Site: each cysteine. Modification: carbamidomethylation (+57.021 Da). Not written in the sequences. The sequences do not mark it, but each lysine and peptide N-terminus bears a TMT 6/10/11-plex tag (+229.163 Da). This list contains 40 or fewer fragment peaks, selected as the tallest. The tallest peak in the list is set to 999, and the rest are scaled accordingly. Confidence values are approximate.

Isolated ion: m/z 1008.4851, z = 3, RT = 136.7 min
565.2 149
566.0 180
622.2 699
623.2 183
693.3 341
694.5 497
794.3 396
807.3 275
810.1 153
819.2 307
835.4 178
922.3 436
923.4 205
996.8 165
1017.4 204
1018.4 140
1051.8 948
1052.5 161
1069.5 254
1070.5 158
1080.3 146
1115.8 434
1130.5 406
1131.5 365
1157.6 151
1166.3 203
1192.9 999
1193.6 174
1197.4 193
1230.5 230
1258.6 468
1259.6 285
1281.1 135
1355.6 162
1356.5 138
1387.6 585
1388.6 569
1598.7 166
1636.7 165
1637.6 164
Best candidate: SSECNPLLQEPIASAQFGATAGTECR 99%
Modifications: only the fixed ones | Chemical formula: C123[13C]4H204N35[15N]O45S2 | Precursor error: +0.2 ppm | Share of listed intensity explained: 92% | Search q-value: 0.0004 | Protein's organism: Homo sapiens | Neutral mass: 3022.433 Da | Residues whose order the peaks leave open: S1-N5, P6-L7, P11-A13, S14-A15, T20-A21, E24-R26
Assignments:
565.2 → y4
622.2 → y5
794.3 → y7
922.3 → y9
1069.5 → y10
1197.4 → y11
1355.6 → y13
1636.7 → y16
819.2 → y16²⁺
807.3 → b5
1017.4 → b7
1130.5 → b8
566.0 → b8²⁺
1258.6 → b9
1387.6 → b10
694.5 → b10²⁺
835.4 → b13²⁺
1051.8 → b17²⁺
1080.3 → b18²⁺
1115.8 → b19²⁺
1281.1 → b23²⁺
1192.9 → b21-H2O²⁺
693.3 → y6 or b4
1166.3 → y22²⁺ or b20²⁺
1230.5 → b22²⁺ or a9
623.2 → y5 M+1
923.4 → y9 M+1
1018.4 → b7 M+1
1070.5 → y10 M+1
1131.5 → b8 M+1
1259.6 → b9 M+1
1356.5 → y13 M+1
1388.6 → b10 M+1
1637.6 → y16 M+1

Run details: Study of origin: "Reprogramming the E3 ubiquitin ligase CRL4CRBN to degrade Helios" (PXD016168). The sample under study is from Homo sapiens. enzyme=trypsin. Instrument = Orbitrap Fusion Lumos; fragmentation = CID. Fragment masses are of low resolution, good to about 0.5 m/z.